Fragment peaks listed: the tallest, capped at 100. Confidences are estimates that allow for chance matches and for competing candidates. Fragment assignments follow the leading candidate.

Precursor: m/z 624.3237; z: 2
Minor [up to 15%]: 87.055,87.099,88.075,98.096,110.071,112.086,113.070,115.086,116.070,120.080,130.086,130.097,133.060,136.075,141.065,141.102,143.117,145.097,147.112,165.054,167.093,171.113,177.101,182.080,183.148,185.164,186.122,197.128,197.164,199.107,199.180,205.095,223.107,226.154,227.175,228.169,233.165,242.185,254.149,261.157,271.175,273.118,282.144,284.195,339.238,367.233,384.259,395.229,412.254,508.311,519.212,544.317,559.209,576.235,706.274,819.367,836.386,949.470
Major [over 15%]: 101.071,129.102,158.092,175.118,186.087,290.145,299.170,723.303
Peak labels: [(175.12, "y1 +R"), (290.15, "y2 +D"), (519.21, "y4 +ND"), (576.24, "y5 +G"), (723.30, "y6 +F"), (836.39, "y7 +L"), (949.47, "y8 +I"), (186.09, "b2 +(+57.02)-AG"), (299.17, "b3 +L"), (412.25, "b4 +I"), (273.12, "y2-NH3"), (559.21, "y5-NH3"), (706.27, "y6-NH3"), (819.37, "y7-NH3"), (101.07, "a1"), (158.09, "a2"), (271.18, "a3"), (384.26, "a4"), (143.12, "internal GL-CO"), (171.11, "internal GL"), (177.10, "internal FG-CO"), (199.18, "internal LI-CO"), (205.10, "internal FG"), (227.18, "internal LI"), (233.17, "internal LF-CO"), (261.16, "internal LF"), (284.20, "internal GLI"), (87.06, "imm. N"), (112.09, "imm. R-NH3"), (120.08, "imm. F")]
Candidates:
1) (+57.02)-AGLILFGNDDR (confidence 70%)
Measured neutral mass: 1246.633 Da

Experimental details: Proteolysis was carried out with trypsin. Fragment ions were generated by HCD.